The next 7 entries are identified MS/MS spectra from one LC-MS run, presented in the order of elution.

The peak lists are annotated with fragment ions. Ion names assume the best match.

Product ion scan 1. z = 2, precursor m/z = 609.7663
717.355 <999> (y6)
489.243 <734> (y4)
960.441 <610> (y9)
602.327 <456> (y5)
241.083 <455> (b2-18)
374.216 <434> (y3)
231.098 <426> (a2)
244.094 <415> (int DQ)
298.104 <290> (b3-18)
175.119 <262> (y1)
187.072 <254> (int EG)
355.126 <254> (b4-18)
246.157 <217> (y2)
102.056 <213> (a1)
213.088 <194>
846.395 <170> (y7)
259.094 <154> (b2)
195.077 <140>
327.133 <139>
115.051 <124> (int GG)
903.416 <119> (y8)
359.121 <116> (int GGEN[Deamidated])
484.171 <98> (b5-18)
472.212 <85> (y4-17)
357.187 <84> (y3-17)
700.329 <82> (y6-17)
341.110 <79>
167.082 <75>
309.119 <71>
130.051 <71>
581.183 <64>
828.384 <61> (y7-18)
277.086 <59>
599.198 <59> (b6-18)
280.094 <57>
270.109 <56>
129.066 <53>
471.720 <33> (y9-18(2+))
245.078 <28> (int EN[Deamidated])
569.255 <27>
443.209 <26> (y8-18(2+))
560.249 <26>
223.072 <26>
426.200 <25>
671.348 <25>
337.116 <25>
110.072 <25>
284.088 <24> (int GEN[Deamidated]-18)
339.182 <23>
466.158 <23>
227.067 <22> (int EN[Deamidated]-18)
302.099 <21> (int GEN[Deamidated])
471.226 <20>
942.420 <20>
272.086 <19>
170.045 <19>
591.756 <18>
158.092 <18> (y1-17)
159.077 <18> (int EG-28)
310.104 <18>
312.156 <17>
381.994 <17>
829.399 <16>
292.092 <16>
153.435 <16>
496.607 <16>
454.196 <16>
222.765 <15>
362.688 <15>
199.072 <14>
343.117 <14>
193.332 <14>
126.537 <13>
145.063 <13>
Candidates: {"EEGGEN[Deamidated]LDQAR": "99%"}
Modifications: deamidation on N6; Intensity explained: 82%; Residues whose order the peaks leave open: none

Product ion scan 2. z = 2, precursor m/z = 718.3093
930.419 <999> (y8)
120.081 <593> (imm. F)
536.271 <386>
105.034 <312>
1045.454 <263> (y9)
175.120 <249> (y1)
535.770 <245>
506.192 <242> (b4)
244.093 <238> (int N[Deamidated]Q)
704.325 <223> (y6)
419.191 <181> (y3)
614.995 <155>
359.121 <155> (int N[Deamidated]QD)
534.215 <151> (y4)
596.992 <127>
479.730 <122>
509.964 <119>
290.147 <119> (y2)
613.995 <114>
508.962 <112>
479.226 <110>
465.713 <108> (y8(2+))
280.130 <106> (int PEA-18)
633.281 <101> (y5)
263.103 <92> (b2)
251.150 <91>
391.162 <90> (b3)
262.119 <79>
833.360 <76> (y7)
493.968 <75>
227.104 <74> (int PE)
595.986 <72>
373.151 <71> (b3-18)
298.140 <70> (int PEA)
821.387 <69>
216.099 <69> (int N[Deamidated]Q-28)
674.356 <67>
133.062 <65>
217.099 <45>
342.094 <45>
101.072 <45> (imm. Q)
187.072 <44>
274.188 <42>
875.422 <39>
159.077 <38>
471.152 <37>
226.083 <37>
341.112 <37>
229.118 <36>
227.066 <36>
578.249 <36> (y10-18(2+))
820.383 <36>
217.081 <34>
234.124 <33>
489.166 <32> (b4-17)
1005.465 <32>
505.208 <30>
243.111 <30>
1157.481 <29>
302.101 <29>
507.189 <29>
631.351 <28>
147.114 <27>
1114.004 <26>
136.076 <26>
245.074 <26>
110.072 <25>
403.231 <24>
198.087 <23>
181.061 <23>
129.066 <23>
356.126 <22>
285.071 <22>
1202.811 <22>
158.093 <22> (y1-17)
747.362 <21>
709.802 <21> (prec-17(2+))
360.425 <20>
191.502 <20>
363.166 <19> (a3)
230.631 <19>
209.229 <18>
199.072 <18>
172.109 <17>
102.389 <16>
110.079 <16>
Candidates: {"FN[Deamidated]QDPEAVDEDR": "95%"}
Modifications: deamidation on N2; Intensity explained: 56%; Residues whose order the peaks leave open: F1-N2

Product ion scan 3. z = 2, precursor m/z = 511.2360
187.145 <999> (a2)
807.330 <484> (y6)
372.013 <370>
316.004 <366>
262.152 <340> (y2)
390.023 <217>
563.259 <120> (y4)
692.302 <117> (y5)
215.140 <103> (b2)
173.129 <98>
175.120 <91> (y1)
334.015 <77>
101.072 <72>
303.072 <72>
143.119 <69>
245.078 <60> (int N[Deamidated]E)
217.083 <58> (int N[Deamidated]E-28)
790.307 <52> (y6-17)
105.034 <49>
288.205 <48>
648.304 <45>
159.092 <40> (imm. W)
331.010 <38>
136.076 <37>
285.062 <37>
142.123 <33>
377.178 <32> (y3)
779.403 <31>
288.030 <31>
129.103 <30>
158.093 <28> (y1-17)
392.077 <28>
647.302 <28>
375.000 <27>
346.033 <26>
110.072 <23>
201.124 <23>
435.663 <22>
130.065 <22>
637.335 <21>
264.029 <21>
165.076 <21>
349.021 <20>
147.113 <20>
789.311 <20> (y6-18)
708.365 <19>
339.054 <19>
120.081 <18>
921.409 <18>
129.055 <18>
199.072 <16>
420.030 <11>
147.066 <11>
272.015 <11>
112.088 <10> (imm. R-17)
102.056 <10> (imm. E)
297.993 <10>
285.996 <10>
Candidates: {"TLN[Deamidated]EWDSR": "99%"}
Modifications: deamidation on N3; Intensity explained: 54%; Residues whose order the peaks leave open: T1-L2

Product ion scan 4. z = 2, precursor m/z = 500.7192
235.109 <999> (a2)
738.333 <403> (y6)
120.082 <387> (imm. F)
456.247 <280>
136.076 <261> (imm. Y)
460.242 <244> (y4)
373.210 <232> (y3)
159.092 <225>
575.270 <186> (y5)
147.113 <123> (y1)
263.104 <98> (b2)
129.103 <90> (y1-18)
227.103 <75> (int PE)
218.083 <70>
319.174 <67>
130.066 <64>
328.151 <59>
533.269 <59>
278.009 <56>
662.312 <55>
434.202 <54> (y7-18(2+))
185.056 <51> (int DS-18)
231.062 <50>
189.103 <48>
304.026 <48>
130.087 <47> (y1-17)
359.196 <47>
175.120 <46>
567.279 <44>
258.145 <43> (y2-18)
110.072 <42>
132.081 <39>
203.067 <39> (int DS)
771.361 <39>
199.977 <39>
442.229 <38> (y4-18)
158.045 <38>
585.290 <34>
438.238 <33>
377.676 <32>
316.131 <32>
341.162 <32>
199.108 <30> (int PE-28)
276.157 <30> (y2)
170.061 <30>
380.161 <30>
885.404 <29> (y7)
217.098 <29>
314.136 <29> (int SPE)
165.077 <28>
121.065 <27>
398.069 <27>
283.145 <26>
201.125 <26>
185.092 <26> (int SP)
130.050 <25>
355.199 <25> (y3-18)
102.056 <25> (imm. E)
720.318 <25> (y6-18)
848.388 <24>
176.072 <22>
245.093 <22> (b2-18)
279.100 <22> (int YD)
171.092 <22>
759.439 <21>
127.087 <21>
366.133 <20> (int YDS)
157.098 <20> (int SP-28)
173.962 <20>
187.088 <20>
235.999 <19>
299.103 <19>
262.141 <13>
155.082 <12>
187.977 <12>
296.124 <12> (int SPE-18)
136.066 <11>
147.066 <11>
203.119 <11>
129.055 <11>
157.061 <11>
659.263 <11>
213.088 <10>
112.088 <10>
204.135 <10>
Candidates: {"N[Deamidated]FYDSPEK": "99%"}
Modifications: deamidation on N1; Intensity explained: 63%; Residues whose order the peaks leave open: none

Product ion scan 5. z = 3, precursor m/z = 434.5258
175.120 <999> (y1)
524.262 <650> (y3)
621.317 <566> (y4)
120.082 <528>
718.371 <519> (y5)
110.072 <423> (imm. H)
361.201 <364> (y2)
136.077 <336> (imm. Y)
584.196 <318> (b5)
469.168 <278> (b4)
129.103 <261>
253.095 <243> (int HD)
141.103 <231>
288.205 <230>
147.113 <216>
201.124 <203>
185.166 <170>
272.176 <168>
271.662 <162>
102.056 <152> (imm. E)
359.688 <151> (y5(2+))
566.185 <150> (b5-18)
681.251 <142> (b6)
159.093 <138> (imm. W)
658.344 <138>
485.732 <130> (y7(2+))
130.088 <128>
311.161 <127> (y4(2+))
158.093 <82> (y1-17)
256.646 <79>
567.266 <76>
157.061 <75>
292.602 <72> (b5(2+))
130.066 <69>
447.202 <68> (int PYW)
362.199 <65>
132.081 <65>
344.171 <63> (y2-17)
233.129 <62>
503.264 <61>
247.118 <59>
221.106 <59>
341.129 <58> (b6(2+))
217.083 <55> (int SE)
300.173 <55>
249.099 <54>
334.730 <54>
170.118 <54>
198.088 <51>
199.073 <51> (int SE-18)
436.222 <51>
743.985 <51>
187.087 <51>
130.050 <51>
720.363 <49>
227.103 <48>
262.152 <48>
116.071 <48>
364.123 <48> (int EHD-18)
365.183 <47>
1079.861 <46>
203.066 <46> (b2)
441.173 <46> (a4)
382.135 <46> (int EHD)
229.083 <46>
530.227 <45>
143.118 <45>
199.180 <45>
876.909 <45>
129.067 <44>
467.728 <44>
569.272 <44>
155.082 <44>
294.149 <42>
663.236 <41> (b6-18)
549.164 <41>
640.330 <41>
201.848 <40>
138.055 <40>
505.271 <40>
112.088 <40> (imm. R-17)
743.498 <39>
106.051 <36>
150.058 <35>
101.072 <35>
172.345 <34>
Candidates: {"N[Deamidated]SEHDPPYWR": "99%"}
Modifications: deamidation on N1; Intensity explained: 58%; Residues whose order the peaks leave open: N1-S2

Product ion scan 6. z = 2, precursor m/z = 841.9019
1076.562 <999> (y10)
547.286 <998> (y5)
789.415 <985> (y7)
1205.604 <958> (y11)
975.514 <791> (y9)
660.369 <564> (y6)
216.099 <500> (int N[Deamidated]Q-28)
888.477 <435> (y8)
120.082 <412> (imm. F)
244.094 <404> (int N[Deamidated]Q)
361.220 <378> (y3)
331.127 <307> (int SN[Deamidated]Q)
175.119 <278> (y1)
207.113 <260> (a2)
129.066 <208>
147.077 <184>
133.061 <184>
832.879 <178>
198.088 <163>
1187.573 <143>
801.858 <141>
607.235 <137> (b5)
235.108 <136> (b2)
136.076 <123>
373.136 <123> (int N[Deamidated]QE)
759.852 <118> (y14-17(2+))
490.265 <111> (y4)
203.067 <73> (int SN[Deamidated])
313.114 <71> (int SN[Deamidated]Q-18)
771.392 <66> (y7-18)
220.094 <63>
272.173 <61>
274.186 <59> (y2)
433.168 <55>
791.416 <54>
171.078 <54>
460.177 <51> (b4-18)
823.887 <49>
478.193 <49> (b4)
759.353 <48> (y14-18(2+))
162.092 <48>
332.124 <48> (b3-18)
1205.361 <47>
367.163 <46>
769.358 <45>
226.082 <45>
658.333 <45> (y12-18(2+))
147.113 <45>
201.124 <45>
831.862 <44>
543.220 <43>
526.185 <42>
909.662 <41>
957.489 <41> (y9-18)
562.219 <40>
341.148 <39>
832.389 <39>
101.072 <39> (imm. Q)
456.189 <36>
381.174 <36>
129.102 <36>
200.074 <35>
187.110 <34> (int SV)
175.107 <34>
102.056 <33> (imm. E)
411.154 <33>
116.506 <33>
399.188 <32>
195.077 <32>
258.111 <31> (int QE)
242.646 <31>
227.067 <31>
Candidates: {"FSN[Deamidated]QETSVEIGESVR": "95%"}
Modifications: deamidation on N3; Intensity explained: 78%; Residues whose order the peaks leave open: F1-S2, N3-Q4

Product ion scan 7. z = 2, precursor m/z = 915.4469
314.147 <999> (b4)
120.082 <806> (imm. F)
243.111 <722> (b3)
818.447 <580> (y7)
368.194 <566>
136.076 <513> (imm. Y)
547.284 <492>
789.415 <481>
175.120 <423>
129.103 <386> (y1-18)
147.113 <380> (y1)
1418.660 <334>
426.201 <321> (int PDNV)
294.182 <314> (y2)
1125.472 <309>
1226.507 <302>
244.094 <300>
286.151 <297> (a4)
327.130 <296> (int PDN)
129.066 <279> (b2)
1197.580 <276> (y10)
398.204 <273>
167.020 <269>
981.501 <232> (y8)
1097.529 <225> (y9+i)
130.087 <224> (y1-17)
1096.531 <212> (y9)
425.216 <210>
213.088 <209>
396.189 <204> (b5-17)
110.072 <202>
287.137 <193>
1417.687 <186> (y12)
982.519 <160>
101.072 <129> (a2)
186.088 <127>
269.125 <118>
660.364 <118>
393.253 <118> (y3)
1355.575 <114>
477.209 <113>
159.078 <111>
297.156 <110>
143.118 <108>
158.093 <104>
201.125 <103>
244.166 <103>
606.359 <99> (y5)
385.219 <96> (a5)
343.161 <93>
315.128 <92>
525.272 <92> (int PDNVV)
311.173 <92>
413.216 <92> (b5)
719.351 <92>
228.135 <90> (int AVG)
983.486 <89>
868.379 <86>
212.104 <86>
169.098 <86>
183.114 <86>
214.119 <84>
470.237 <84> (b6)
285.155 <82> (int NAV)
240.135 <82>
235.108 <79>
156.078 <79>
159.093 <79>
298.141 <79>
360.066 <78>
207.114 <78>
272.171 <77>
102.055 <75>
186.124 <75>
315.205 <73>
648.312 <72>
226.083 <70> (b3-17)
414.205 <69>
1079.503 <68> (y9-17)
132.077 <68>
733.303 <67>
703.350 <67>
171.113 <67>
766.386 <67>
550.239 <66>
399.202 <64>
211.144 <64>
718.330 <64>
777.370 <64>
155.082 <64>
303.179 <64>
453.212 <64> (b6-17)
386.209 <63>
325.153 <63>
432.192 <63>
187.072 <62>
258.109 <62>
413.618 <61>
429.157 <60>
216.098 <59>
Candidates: {"GANAVGYTN[Deamidated]YPDNVVFK": "99%"}
Modifications: deamidation on N9; Intensity explained: 48%; Residues whose order the peaks leave open: G1-A2, P11-D12, N13-V14

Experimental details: Derived from Homo sapiens. Experimental condition: method: Q Exactive, LC-MS/MS. Protease used: trypsin. Fragmentation by HCD.